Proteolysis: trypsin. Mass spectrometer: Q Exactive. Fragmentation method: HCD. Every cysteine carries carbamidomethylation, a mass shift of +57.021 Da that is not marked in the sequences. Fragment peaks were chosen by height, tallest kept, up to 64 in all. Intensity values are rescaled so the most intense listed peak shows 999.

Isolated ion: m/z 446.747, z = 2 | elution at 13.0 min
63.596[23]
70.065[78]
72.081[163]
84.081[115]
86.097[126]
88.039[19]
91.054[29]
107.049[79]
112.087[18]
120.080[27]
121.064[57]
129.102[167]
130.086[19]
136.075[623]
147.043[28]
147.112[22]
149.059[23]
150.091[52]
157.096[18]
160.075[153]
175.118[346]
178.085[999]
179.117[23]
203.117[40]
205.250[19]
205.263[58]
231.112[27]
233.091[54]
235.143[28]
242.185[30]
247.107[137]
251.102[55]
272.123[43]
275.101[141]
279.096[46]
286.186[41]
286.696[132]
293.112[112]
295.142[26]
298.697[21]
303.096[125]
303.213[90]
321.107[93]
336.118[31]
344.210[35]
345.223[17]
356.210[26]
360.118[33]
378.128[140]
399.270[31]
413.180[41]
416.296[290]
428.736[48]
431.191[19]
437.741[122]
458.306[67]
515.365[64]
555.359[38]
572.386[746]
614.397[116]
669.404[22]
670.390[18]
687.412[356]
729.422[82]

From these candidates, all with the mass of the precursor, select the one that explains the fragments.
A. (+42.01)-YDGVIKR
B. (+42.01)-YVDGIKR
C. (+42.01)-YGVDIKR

The answer is A.

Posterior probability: 0.85
Fragment assignments:
immonium V: 72.081
immonium K-NH3: 84.081
immonium L/I: 86.097
immonium D: 88.039
immonium R-NH3: 112.087
int(GV-CO): 129.102
immonium Y: 136.075
int(GV): 157.096
y_1: 175.118
a_1: 178.085
int(IK): 242.185
int(DGV): 272.123
y_2-NH3: 286.186
y_5++: 286.696
a_2: 293.112
b_2-H2O: 303.096
y_2: 303.213
b_2: 321.107
y_6++: 344.210
b_3-H2O: 360.118
b_3: 378.128
y_3-NH3: 399.270
y_3: 416.296
precursor-H2O++: 437.741
y_4: 515.365
y_5-NH3: 555.359
y_5: 572.386
y_6-H2O: 669.404
y_6-NH3: 670.390
y_6: 687.412